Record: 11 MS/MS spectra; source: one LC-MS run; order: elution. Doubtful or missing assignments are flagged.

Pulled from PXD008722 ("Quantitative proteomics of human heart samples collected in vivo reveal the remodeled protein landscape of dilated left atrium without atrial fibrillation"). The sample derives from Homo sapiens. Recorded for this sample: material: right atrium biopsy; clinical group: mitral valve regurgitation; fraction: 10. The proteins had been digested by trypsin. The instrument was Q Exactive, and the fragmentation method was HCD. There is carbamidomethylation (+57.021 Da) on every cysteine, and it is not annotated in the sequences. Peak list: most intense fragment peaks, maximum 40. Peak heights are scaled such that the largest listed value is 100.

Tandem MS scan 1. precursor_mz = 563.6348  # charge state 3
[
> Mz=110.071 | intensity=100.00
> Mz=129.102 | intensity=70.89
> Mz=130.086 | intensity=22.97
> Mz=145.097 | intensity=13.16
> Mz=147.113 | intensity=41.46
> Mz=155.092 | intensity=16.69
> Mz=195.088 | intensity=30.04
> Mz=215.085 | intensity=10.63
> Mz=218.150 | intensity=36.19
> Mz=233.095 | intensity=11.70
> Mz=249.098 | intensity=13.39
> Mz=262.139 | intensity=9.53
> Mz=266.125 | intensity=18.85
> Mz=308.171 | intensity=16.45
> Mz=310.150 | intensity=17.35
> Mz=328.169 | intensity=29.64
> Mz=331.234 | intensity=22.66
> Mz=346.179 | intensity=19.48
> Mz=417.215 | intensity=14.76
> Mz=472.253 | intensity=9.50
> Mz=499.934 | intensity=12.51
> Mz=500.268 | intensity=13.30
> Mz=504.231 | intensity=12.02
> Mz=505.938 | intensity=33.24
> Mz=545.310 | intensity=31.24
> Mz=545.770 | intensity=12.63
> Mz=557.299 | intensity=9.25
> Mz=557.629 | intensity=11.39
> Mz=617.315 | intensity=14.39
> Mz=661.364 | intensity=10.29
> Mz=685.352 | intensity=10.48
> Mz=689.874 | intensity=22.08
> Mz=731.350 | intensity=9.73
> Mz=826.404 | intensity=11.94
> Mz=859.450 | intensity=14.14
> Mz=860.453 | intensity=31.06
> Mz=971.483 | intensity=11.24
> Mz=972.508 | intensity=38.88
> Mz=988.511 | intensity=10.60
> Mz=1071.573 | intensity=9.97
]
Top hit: TAHGHLVPDRVDKDK isolated at M+1 (very high)
Matched intensity: 55% | Source protein: Ryanodine receptor 2 (RYR2, Q92736) | Residues: 1349-1363
Identified fragments: 110.071 = immonium H | 129.102 = y1-H2O | 130.086 = y1-NH3 | 145.097 = a2 | 147.113 = y1 | 262.139 = y2 | 266.125 = int AHG | 308.171 = int GHL | 310.150 = b3 | 504.231 = b5 | 505.938 = y13+++ | 557.299 = precursor-H2O+++ | 557.629 = precursor-NH3+++ | 617.315 = b6 | 661.364 = y11++ | 689.874 = y12++ | 972.508 = y8 | 1071.573 = y9

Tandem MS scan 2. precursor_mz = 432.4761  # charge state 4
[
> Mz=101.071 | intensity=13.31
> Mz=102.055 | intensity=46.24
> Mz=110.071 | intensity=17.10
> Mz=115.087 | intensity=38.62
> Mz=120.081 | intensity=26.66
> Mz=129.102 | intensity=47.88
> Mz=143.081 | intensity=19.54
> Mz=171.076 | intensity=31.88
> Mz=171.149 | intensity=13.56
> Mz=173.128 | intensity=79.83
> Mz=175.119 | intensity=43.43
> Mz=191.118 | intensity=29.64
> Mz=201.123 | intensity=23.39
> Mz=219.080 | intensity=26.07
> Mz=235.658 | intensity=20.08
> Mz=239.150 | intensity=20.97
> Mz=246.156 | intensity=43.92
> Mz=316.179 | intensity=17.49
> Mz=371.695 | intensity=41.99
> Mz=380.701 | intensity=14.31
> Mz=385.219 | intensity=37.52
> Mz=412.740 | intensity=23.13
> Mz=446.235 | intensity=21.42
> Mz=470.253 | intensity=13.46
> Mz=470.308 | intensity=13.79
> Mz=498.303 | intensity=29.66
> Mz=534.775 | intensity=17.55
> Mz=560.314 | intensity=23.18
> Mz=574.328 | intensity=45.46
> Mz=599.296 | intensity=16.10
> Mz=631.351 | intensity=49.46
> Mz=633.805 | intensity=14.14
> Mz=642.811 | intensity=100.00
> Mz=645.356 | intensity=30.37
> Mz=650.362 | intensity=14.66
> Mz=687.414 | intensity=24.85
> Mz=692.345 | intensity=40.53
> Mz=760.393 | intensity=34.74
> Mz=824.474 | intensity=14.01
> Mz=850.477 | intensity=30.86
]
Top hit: AATVVSEEDHLKAEAR isolated at M+1 (very high)
Matched intensity: 53% | Source protein: Ryanodine receptor 2 (RYR2, Q92736) | Residues: 3330-3345
Identified fragments: 102.055 = immonium E | 110.071 = immonium H | 115.087 = a2 | 143.081 = b2 | 173.128 = int TV-CO | 175.119 = y1 | 201.123 = int TV | 246.156 = y2 | 412.740 = y7++ | 446.235 = y4 | 470.253 = y8++ | 534.775 = y9++ | 574.328 = y5 | 599.296 = y10++ | 633.805 = y11-H2O++ | 642.811 = y11++ | 687.414 = y6 | 692.345 = y12++ | 824.474 = y7

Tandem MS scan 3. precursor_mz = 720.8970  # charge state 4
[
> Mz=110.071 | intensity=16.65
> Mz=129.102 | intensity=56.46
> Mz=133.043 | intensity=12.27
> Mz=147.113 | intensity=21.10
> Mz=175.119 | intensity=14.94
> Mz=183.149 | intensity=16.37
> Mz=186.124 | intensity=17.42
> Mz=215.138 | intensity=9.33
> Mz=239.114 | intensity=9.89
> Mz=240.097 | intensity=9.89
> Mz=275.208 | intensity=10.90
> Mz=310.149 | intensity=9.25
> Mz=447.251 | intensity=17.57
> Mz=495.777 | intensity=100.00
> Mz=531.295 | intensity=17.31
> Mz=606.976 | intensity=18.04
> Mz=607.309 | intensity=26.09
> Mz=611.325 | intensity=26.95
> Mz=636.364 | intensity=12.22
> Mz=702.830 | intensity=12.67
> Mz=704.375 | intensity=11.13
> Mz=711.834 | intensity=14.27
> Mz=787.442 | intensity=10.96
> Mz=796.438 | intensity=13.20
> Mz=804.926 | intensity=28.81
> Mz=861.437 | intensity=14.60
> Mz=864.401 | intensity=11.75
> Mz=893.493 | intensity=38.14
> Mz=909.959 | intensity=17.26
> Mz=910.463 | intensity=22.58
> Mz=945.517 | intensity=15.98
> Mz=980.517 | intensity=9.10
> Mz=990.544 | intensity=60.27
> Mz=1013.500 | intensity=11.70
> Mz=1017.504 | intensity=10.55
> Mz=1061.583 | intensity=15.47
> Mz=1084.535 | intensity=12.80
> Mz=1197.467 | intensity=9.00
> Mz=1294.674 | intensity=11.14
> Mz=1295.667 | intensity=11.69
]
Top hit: GSGKPSRPSKPIVAMDPIAPPGKPQNPR isolated at M+1 (high)
Matched intensity: 48% | Source protein: Titin (TTN, Q8WZ42) | Residues: 30940-30967
Identified fragments: 175.119 = y1 | 186.124 = int GK | 447.251 = y8++ | 495.777 = y9++ | 531.295 = y10++ | 611.325 = y5 | 636.364 = y12++ | 796.438 = y7 | 804.926 = b16++ | 893.493 = y8 | 945.517 = b19++ | 990.544 = y9 | 1061.583 = y10

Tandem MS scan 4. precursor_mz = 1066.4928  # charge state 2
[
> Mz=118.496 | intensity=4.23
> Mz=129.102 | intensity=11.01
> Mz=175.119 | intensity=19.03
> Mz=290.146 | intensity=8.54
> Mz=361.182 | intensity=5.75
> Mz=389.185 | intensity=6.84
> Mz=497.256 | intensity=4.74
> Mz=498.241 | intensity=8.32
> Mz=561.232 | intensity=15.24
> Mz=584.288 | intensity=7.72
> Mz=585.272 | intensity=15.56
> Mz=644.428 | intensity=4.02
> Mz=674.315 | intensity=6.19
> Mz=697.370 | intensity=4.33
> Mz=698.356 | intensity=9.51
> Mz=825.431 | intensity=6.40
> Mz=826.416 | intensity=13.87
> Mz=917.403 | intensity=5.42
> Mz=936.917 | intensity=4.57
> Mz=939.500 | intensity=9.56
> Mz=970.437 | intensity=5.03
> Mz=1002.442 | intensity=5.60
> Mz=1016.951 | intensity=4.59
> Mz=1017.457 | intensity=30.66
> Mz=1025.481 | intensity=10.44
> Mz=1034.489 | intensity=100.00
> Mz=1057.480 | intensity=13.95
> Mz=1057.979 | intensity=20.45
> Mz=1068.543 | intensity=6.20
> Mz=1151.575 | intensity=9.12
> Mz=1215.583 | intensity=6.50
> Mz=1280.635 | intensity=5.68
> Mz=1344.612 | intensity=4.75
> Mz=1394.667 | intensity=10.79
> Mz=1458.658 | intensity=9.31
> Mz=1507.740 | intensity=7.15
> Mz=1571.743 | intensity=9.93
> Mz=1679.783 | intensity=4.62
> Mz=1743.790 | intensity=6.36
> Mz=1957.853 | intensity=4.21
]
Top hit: KMEGDLNEM[+15.9949]EIQLSHAN[+0.9840]R (very high)
Matched intensity: 78%
Identified fragments: 175.119 = y1 | 290.146 = y2 | 361.182 = y3 | 389.185 = b3 | 498.241 = y4 | 561.232 = b5 | 585.272 = y5 | 674.315 = b6 | 698.356 = y6 | 826.416 = y7 | 917.403 = b8 | 936.917 = y16++ | 939.500 = y8 | 970.437 = b17-H2O++ | 1002.442 = y17++ | 1034.489 = precursor-CH4SO++ | 1057.480 = precursor-H2O++ | 1057.979 = precursor-NH3++ | 1068.543 = y9 | 1151.575 = y10-CH4SO | 1215.583 = y10 | 1344.612 = y11 | 1394.667 = y12-CH4SO | 1458.658 = y12 | 1507.740 = y13-CH4SO | 1571.743 = y13 | 1743.790 = y15 | 1957.853 = b17

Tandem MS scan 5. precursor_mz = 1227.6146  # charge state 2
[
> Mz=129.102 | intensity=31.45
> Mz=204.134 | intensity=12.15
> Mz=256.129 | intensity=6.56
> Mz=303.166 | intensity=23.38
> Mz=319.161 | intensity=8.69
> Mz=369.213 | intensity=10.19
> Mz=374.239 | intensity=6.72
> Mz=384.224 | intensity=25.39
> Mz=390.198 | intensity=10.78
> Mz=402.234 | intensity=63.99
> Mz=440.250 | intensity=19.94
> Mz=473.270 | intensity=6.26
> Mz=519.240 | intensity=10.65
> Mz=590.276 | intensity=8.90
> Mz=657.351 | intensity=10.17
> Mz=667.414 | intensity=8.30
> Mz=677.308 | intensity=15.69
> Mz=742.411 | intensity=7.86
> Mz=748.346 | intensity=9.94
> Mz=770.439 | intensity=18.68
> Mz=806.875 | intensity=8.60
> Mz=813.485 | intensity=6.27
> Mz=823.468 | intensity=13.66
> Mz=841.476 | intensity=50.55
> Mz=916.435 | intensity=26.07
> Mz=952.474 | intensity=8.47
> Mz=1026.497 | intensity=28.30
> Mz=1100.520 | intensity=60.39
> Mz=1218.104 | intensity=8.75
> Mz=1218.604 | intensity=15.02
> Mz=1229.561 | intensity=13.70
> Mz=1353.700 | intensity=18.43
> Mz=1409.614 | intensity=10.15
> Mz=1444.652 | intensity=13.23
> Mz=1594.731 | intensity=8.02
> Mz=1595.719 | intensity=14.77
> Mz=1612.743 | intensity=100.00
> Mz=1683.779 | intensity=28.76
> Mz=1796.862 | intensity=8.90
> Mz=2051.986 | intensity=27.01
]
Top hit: SSKVPSALAPASQEPSPAASAEADGK isolated at M+1 (very high)
Matched intensity: 95% | Source protein: Dynamin-1-like protein (DNM1L, O00429) | Residues: 533-558
Identified fragments: 129.102 = y1-H2O | 204.134 = y2 | 256.129 = int PSA | 303.166 = b3 | 319.161 = y3 | 369.213 = int PSAL | 374.239 = a4 | 384.224 = b4-H2O | 390.198 = y4 | 402.234 = b4 | 440.250 = int PSALA | 519.240 = y5 | 590.276 = y6 | 657.351 = b7 | 677.308 = y7 | 748.346 = y8 | 770.439 = b8 | 806.875 = y17++ | 813.485 = a9 | 823.468 = b9-H2O | 841.476 = b9 | 916.435 = y10 | 1026.497 = y22++ | 1100.520 = y12 | 1218.104 = precursor-H2O++ | 1218.604 = precursor-NH3++ | 1229.561 = y13 | 1353.700 = b14 | 1444.652 = y15 | 1594.731 = y17-H2O | 1595.719 = y17-NH3 | 1612.743 = y17 | 1683.779 = y18 | 1796.862 = y19 | 2051.986 = y22

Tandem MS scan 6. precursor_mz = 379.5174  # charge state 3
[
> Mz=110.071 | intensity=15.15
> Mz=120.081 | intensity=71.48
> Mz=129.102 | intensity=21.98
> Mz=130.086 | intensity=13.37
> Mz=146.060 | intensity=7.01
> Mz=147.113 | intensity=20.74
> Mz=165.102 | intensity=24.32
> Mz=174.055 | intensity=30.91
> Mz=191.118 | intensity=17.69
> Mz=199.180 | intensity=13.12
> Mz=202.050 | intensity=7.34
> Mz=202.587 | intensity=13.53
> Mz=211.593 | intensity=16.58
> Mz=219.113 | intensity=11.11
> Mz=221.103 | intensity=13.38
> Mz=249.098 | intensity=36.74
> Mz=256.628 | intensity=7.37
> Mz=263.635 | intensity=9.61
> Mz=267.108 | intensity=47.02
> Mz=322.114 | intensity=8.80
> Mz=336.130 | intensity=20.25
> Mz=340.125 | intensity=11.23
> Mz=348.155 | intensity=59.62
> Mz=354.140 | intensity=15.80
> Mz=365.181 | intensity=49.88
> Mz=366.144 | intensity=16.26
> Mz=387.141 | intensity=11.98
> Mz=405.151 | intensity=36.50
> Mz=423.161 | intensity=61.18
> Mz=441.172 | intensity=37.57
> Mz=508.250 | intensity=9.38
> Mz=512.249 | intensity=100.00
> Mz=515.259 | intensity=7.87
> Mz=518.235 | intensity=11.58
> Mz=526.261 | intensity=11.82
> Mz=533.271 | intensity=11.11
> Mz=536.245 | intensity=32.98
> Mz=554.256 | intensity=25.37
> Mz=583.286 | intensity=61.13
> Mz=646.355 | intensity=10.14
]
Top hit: EHSSLAFW[+31.9898]K (high)
Matched intensity: 75% | Source protein: Beta-2-glycoprotein 1 (APOH, P02749) | Residues: 328-336
Identified fragments: 110.071 = immonium H | 120.081 = immonium F | 129.102 = y1-H2O | 130.086 = y1-NH3 | 147.113 = y1 | 191.118 = int AF-CO | 219.113 = int AF | 249.098 = b2-H2O | 256.628 = y3++ | 267.108 = b2 | 336.130 = b3-H2O | 348.155 = y2-NH3 | 354.140 = b3 | 365.181 = y2 | 366.144 = int FW[+31.9898] | 423.161 = b4-H2O | 441.172 = b4 | 512.249 = y3 | 526.261 = a5 | 536.245 = b5-H2O | 554.256 = b5 | 583.286 = y4

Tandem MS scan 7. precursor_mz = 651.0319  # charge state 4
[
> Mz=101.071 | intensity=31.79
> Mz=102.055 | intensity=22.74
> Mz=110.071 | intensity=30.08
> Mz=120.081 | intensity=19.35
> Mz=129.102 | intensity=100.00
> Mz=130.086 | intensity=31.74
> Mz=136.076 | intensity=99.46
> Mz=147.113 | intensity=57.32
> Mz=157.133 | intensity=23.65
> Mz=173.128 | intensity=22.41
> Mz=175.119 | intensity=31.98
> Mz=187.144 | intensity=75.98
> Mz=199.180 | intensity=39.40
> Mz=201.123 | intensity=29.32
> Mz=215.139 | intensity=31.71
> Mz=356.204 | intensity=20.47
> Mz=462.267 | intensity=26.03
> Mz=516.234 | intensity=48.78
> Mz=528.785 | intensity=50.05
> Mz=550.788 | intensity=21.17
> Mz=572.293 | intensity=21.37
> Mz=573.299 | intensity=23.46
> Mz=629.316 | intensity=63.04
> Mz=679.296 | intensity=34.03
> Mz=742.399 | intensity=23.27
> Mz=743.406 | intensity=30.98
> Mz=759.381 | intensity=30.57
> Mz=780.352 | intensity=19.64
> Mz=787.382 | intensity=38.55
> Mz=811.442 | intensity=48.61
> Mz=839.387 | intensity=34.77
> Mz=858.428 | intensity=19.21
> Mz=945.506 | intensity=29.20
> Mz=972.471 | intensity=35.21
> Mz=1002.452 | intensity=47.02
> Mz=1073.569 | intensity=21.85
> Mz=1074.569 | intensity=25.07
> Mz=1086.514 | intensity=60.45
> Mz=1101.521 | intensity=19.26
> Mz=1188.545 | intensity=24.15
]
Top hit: RAQCYM[+15.9949]DTEQYEEAVRDYEK isolated at M+1 (low)
Identified fragments: 101.071 = immonium Q | 102.055 = immonium E | 129.102 = y1-H2O | 130.086 = y1-NH3 | 136.076 = immonium Y | 147.113 = y1 | 356.204 = b3 | 516.234 = b4 | 679.296 = b5

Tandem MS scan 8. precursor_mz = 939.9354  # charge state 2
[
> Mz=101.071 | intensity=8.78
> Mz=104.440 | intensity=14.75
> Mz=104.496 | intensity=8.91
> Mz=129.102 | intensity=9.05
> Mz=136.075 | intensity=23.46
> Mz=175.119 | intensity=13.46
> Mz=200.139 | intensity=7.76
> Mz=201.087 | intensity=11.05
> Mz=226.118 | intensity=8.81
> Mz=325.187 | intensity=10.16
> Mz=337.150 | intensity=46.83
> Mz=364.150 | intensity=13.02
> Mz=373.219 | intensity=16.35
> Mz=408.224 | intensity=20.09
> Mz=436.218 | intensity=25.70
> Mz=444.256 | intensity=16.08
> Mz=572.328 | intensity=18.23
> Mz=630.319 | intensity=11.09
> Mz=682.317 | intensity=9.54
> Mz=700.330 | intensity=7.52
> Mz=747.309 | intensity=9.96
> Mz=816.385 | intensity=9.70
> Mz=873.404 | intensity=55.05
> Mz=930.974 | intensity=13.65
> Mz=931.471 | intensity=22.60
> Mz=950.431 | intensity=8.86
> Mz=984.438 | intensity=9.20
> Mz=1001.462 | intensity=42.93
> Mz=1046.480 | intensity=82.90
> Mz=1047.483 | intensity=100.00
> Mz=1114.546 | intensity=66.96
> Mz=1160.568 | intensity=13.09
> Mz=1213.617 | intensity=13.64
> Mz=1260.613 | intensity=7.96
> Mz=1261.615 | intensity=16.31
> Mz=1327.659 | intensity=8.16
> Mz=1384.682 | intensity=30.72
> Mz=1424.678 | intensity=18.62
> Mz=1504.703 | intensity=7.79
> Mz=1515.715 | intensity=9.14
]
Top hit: EAYMGNVLQGGEGQ[+0.9840]APTR (very high)
Matched intensity: 43% | Source protein: Acetyl-CoA acetyltransferase, mitochondrial (ACAT1, P24752) | Residues: 88-105
Identified fragments: 101.071 = immonium Q | 136.075 = immonium Y | 175.119 = y1 | 201.087 = b2 | 364.150 = b3 | 373.219 = y3 | 444.256 = y4 | 630.319 = y6 | 747.309 = b7-H2O | 816.385 = y8 | 873.404 = y9 | 984.438 = y10-NH3 | 1001.462 = y10 | 1114.546 = y11 | 1213.617 = y12 | 1327.659 = y13 | 1384.682 = y14 | 1515.715 = y15

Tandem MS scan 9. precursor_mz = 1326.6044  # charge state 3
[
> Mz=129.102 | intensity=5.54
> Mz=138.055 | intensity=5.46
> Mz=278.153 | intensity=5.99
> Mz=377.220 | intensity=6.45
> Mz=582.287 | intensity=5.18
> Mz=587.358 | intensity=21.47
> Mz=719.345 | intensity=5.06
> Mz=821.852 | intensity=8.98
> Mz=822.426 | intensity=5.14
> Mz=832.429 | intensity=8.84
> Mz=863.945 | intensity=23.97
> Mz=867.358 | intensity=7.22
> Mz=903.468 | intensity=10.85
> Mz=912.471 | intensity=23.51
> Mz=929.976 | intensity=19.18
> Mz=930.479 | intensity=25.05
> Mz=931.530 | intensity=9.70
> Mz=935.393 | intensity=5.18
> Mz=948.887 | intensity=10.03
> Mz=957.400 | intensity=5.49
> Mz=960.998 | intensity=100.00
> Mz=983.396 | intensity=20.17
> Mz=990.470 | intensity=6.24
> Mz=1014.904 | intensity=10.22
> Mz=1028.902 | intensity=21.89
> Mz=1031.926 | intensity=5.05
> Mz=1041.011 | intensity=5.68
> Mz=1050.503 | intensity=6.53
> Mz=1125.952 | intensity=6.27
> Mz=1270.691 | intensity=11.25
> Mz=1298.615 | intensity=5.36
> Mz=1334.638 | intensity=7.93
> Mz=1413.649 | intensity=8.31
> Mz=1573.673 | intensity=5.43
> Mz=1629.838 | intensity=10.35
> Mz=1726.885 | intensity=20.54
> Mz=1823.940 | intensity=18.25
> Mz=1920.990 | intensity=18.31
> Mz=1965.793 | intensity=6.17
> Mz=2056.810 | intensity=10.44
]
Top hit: TLTHEHLAM[+15.9949]TFDCCYCPPPPCQEAISKEPIVMK isolated at M+1 (very high)
Matched intensity: 73% | Source protein: N-acetyltaurine hydrolase (PTER, Q96BW5) | Residues: 23-55
Identified fragments: 129.102 = y1-H2O | 278.153 = y2 | 377.220 = y3 | 582.287 = b5 | 587.358 = y5 | 719.345 = b6 | 832.429 = b7 | 863.945 = y15++ | 867.358 = b14++ | 903.468 = b8 | 912.471 = y16++ | 931.530 = y8 | 948.887 = b15++ | 960.998 = y17++ | 1028.902 = b16++ | 1041.011 = y18++ | 1050.503 = b9 | 1125.952 = b18++ | 1298.615 = b11 | 1413.649 = b12 | 1573.673 = b13 | 1629.838 = y14 | 1726.885 = y15 | 1823.940 = y16 | 1920.990 = y17 | 2056.810 = b16

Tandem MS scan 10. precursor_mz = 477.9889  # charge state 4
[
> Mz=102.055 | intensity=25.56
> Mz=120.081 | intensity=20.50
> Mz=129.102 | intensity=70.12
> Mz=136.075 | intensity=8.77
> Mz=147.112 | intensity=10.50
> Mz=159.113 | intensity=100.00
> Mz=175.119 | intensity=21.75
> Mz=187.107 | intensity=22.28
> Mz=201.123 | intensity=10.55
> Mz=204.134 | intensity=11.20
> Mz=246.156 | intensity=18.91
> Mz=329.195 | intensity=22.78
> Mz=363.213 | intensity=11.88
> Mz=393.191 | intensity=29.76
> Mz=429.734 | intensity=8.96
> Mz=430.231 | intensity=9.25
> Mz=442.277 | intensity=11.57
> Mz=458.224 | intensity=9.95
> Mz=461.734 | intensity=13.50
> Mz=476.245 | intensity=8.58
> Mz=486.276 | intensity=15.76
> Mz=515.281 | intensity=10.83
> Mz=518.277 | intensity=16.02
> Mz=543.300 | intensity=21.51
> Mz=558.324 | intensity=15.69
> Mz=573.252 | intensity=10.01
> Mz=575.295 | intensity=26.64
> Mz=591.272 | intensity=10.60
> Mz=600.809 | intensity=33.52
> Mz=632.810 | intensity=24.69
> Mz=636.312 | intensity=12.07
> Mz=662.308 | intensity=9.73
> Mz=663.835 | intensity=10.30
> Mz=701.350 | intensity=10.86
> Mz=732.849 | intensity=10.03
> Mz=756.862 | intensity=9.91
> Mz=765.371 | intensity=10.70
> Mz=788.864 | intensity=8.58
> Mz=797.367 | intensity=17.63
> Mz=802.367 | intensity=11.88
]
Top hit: SVKEAEDNIREMLM[+15.9949]AR isolated at M+1 (high); alternatively SVKEAEDNIREM[+15.9949]LMAR isolated at M+1 (very low)
Same sequence; the site is what is uncertain.
Matched intensity: 66% | Source protein: Prefoldin subunit 1 (PFDN1, O60925) | Residues: 104-119
Identified fragments for the leading candidate: 102.055 = immonium E | 159.113 = a2 | 175.119 = y1 | 187.107 = b2 | 246.156 = y2 | 329.195 = y3-CH4SO | 393.191 = y3 | 429.734 = y7-CH4SO++ | 442.277 = y4-CH4SO | 458.224 = int KEAE | 461.734 = y7++ | 486.276 = y8-CH4SO++ | 515.281 = b5 | 518.277 = y8++ | 543.300 = y9-CH4SO++ | 575.295 = y9++ | 600.809 = y10-CH4SO++ | 632.810 = y10++ | 636.312 = b11++ | 732.849 = y12++ | 765.371 = y13-CH4SO++ | 788.864 = y13-NH3++ | 797.367 = y13++

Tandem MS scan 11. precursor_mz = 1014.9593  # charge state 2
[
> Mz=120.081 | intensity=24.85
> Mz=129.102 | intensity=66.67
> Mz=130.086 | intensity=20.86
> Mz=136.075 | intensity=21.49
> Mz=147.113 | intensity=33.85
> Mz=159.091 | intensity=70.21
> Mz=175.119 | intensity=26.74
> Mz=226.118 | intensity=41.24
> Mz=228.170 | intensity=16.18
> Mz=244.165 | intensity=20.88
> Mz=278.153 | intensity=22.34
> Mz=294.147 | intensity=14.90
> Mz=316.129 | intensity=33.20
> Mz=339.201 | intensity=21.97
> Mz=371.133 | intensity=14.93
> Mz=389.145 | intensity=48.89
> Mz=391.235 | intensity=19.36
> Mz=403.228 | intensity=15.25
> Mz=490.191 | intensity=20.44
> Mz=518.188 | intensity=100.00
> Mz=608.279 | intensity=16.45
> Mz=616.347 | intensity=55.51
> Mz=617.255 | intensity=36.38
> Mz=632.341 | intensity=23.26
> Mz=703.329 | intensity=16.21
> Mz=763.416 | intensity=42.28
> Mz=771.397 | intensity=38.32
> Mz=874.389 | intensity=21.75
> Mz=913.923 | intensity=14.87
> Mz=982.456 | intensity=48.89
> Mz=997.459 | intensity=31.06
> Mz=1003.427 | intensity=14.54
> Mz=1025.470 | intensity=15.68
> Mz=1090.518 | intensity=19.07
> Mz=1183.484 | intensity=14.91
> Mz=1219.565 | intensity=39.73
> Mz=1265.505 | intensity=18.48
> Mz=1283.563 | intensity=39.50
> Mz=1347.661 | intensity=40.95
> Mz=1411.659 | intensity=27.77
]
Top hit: SDWEVKEEM[+15.9949]DFPQLMK isolated at M+1 (very high)
Matched intensity: 79% | Source protein: Eukaryotic translation initiation factor 3 subunit D (EIF3D, O15371) | Residues: 166-181
Identified fragments: 120.081 = immonium F | 129.102 = y1-H2O | 130.086 = y1-NH3 | 147.113 = y1 | 159.091 = immonium W | 226.118 = int PQ | 228.170 = int VK | 278.153 = y2 | 316.129 = int WE | 339.201 = int PQL | 371.133 = b3-H2O | 389.145 = b3 | 391.235 = y3 | 490.191 = a4 | 518.188 = b4 | 616.347 = y5 | 617.255 = b5 | 763.416 = y6 | 874.389 = b7 | 982.456 = precursor-CH4SO++ | 1003.427 = b8 | 1025.470 = y8 | 1090.518 = y9-CH4SO | 1219.565 = y10-CH4SO | 1265.505 = b10 | 1283.563 = y10 | 1347.661 = y11-CH4SO | 1411.659 = y11